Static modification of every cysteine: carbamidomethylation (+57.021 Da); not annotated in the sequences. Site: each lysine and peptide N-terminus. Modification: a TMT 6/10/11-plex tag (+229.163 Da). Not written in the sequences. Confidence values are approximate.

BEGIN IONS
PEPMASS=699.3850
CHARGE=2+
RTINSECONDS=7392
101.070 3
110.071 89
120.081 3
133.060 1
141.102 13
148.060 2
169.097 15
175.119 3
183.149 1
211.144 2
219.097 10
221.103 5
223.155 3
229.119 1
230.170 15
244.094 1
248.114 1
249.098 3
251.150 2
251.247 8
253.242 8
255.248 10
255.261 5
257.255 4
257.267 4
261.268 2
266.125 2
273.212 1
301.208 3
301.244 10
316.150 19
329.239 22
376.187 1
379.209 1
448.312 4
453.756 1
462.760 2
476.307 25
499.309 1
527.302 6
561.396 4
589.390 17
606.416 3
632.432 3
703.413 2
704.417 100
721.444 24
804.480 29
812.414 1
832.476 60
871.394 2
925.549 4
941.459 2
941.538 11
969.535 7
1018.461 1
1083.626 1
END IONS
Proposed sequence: VFLDQHLPAE
Confidence in the match: 0.99
PTMs: only the fixed ones
Elemental formula: C62[13C]4H101N14[15N]O18
Bonds covered: 9 of 9
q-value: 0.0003
Protein match: Apolipoprotein A-II (A0A3Q2DAA4)
Location: 167-176
Species: Cyprinodon variegatus
Measured neutral mass: 1396.755 Da
Residues whose order the peaks leave open: none
Assignments:
148.060: y1
219.097: y2
316.150: y3
329.239: b1
476.307: b2
589.390: b3
704.417: b4
832.476: b5
969.535: b6
301.244: a1
448.312: a2
561.396: a3
804.480: a5
941.538: a6
141.102: internal PA-CO
169.097: internal PA
183.149: internal LP-CO
211.144: internal LP
223.155: internal HL-CO
229.119: internal LD
244.094: internal DQ
251.150: internal HL
266.125: internal QH
376.187: internal FLD
379.209: internal QHL
101.070: immonium Q
110.071: immonium H
120.081: immonium F
230.170: whole tag

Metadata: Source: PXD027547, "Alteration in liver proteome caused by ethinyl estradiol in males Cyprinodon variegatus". Organism: Cyprinodon variegatus. Recorded for this sample: run type: fraction series; material: liver; sex: male; TMT mix: 5 ethinyl estradiol 100 ng/L pools and 5 solvent control (DMSO) pools; time: 7 days exposure. Enzymatic digestion was performed using trypsin. Data were collected on LTQ Orbitrap Elite.